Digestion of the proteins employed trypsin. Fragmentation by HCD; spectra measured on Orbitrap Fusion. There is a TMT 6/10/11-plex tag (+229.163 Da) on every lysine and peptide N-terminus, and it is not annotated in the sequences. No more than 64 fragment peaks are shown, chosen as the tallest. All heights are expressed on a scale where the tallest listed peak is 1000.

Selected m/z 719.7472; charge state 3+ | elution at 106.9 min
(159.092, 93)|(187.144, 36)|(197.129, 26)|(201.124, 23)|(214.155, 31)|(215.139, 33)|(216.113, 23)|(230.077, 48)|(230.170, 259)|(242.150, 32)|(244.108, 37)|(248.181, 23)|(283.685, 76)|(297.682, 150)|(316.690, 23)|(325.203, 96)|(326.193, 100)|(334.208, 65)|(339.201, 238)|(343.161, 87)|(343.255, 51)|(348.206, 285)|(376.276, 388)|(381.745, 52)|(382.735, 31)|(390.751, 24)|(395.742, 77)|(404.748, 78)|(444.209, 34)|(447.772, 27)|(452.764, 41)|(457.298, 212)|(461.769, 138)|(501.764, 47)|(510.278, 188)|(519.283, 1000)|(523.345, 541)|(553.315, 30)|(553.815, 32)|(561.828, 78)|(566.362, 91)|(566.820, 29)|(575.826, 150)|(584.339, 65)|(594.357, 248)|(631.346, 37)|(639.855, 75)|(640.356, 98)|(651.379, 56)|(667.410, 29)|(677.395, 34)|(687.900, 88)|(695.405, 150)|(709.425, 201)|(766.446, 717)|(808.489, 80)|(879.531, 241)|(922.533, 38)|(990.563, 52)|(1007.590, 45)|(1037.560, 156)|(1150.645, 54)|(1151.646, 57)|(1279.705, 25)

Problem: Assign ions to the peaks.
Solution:
376.276  y1 +K
523.345  y2 +F
709.425  y3 +W
766.446  y4 +G
879.531  y5 +I
1007.590  y6 +Q
343.255  b1 +L
457.298  b2 +N
594.357  b3 +H
297.682  b3^2+
695.405  b4 +T
348.206  b4^2+
808.489  b5 +L
404.748  b5^2+
922.533  b6 +N
461.769  b6^2+
1037.560  b7 +D
519.283  b7^2+
1150.645  b8 +L
575.826  b8^2+
639.855  b9^2+ +Q
990.563  y6-17
677.395  b4-18
339.201  b4-18^2+
395.742  b5-18^2+
452.764  b6-18^2+
510.278  b7-18^2+
566.820  b8-18^2+
631.346  b9-17^2+
566.362  a3
667.410  a4
187.144  internal TL-28
197.129  internal TL-18
214.155  internal LQ-28
215.139  internal TL
216.113  internal GW-28
230.077  internal ND
242.150  internal LQ
244.108  internal GW
343.161  internal LND
444.209  internal TLND
159.092  immonium W
230.170  tag ion
640.356  b9^2+ 13C
1151.646  b8 13C

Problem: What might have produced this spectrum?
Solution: LNHTLNDLQIGWFK
Assignment confidence: confident
Competing matches: none in contention

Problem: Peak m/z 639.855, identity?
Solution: m/z 639.855: b9^2+, the first 9 residues (LNHTLNDLQ), charge 2+.